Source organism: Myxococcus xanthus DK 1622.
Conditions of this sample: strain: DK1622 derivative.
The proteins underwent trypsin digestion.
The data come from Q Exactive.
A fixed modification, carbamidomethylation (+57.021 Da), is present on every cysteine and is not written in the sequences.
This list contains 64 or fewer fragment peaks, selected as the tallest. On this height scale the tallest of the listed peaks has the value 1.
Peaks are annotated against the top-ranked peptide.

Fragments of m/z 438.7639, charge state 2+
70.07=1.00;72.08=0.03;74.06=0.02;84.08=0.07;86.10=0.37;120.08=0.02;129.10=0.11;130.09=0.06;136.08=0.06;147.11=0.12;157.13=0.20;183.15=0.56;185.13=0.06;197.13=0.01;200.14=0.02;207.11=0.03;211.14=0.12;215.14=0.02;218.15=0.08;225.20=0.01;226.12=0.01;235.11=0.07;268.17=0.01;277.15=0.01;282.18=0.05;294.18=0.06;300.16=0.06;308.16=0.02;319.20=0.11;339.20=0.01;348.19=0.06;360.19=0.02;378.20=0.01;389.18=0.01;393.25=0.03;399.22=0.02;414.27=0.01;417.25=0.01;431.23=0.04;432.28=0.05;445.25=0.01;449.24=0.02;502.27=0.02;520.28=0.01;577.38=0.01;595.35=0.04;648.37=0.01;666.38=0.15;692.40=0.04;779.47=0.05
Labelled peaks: 72.08 = immonium V, 84.08 = immonium K-NH3, 86.10 = immonium L/I, 120.08 = immonium F, 129.10 = y1-H2O, 130.09 = y1-NH3, 147.11 = y1, 157.13 = a2, 185.13 = b2, 277.15 = y2-NH3, 294.18 = y2, 300.16 = b3, 393.25 = y3, 399.22 = internal DAIV, 577.38 = y5, 692.40 = y6
Likeliest peptide: ALDAIVFK
Probability correct: 0.99
Could also be: none
Theoretical neutral mass: 875.5117 Da
Precursor mass error: +1.8 ppm
Bonds covered: 5 of 7
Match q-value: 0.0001
Source protein: Serine/threonine protein kinase (MXAN_5976, Q1CZR2)
Taxon: Myxococcus xanthus
Neutral mass: 875.513 Da
Order not shown by the fragments: A1-L2, A4-I5